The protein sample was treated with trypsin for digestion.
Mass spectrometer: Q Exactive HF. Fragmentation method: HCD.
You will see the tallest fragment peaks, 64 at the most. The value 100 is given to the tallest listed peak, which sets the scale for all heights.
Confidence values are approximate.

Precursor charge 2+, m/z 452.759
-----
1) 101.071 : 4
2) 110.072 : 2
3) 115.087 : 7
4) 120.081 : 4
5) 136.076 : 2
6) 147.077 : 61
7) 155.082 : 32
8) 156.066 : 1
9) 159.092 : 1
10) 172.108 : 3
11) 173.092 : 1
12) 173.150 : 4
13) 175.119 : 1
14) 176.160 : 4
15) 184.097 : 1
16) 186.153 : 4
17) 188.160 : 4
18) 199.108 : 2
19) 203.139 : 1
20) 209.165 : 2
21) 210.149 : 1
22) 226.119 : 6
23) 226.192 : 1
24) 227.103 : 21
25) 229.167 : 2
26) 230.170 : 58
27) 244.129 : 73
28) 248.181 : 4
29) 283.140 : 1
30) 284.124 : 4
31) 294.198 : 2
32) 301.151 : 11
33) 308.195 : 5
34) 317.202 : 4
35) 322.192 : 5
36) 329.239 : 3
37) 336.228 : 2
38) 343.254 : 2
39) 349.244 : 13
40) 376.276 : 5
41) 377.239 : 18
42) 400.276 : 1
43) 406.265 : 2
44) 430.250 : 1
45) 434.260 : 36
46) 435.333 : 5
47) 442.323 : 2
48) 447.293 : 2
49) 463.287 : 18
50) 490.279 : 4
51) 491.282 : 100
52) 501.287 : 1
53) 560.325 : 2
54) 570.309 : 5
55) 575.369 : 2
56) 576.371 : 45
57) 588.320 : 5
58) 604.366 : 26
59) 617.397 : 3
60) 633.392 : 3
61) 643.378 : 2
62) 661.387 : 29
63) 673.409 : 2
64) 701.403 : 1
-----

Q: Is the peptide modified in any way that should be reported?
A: Reportable modification: yes; a TMT 6/10/11-plex tag on the N-terminus.

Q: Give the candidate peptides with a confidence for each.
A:
1. [TMT6plex]-FGGIGPQ	99%

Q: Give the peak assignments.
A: imm Q at 101.07, imm F at 120.08, y1+ at 147.08, internal-GP at 155.08, y2-H2O+ at 226.12, y2-NH3+ at 227.10, whole tag at 230.17, y2+ at 244.13, y3-H2O+ at 283.14, y3-NH3+ at 284.12, y3+ at 301.15, a1+ at 349.24, b1+ at 377.24, a2+ at 406.27, b2+ at 434.26, a3+ at 463.29, b3+ at 491.28, a4+ at 576.37, b4+ at 604.37, a5+ at 633.39, b5-H2O+ at 643.38, b5+ at 661.39

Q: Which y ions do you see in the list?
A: y1, y2 and y3.

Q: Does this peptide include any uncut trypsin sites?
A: No missed cleavages.